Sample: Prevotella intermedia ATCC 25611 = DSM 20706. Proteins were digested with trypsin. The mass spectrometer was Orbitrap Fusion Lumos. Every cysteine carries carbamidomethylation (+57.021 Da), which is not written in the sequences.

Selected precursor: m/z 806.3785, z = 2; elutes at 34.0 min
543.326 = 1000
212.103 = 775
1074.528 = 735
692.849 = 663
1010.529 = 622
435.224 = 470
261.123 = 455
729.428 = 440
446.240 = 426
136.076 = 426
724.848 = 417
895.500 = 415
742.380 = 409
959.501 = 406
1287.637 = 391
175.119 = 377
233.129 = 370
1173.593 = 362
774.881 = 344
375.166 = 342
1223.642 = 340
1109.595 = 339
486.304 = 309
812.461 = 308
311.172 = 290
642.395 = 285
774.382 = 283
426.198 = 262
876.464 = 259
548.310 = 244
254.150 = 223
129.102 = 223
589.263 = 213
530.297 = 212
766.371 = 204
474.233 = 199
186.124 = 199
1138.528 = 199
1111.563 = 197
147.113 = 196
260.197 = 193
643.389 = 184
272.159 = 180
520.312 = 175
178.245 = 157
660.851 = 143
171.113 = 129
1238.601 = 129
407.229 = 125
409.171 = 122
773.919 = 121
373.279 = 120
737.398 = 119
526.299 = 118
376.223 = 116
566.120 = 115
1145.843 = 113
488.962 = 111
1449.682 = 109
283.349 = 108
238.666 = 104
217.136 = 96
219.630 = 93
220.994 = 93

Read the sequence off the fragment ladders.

For the precursor at m/z 806.3785 in charge state 2+, the neutral mass is 1610.742 Da.

y series (read from the C-terminus; start 19.018, water plus a proton):
y1 175.119: +156.101 = R
y(n) 486.304: +311.185 = residues left unassigned
y(n) 543.326: +57.022 = G
y(n) 642.395: +99.069 = V
y(n) 729.428: +87.033 = S
y(n) 876.464: +147.036 = M(+15.99)
y(n) 1138.528: +262.064 = a gap that could be D + M(+15.99), or M + M
Difference between MH+ and the last y ion: 473.22 = residues left unassigned

With a proton (1.007) as the starting point, the b ladder from the N-terminus reads:
b2 261.123: +260.116 = a gap that could be L/I + M(+15.99), or P + Y
b3 375.166: +114.043 = N
b4 474.233: +99.067 = V
b5 589.263: +115.030 = D

The complement of y 876.464 lies 147.03 from b 589.263: M(+15.99)

What the steps support is {260.116}NVDM(+15.99)M(+15.99)SVG{311.185}R; they leave the rest open.

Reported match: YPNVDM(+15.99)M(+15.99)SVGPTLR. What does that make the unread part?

260.116 = YP (calculated 260.116)
311.185 = PTL (calculated 311.185)
The whole peptide comes to 1610.743 Da, against 1610.742 measured.

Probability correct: 99%
Fragment assignments: 543.326 -> y5+; 1074.528 -> y10-CH4SO+; 692.849 -> y13-CH4SO++; 261.123 -> b2+; 729.428 -> y7+; 446.240 -> a4+; 136.076 -> immonium Y; 724.848 -> y13++; 959.501 -> y9-CH4SO+; 1287.637 -> y12-CH4SO+; 175.119 -> y1+; 233.129 -> a2+; 1173.593 -> y11-CH4SO+; 774.881 -> parent-CH4SO++ isotope; 375.166 -> b3+; 486.304 -> y4+; 812.461 -> y8-CH4SO+; 311.172 -> int(PNV); 642.395 -> y6+; 774.382 -> parent-CH4SO++; 426.198 -> int(PNVD); 876.464 -> y8+; 254.150 -> int(VGP); 589.263 -> b5+; 474.233 -> b4+; 1138.528 -> y10+; 526.299 -> y5-NH3+